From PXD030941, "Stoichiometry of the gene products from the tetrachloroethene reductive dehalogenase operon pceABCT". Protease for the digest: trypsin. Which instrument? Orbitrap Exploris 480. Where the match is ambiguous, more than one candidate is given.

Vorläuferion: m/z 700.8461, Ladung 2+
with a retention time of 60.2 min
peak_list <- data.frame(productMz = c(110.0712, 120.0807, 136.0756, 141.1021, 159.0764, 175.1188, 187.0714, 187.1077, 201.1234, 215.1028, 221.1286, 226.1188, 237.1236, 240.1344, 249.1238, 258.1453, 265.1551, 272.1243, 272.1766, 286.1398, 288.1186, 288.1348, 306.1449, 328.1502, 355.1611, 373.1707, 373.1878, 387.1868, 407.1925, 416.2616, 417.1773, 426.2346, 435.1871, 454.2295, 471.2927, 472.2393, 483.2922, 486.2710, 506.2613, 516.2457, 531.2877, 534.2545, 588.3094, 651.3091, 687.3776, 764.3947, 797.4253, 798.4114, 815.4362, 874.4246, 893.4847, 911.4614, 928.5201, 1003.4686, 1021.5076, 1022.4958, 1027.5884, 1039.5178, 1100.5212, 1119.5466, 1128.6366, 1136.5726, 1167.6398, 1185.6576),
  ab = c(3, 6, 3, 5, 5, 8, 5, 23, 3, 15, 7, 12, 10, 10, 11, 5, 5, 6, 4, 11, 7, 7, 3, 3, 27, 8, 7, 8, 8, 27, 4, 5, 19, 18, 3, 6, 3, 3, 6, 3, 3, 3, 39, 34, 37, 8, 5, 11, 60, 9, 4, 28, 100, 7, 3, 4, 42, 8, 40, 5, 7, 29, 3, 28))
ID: TYPQFIPYTDR (prob. 0.99)
Modified residues: none | Elemental formula: C66H93N15O19 | Calculated monoisotopic mass: 1399.6772 Da | Cleavages seen: 6 of 10 | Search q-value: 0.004 | Neutral mass: 1399.678 Da | Order not shown by the fragments: T1-Y2, P7-D10
Fragment assignments: y5 at 651.3091; y9 at 1136.5726; y7 at 911.4614; a2 at 237.1236; y8 at 1039.5178; y6 at 764.3947; y1 at 175.1188; imm(F) at 120.0807; y9-NH3 at 1119.5466; y8-NH3 at 1022.4958; y8-H2O at 1021.5076; imm(Y) at 136.0756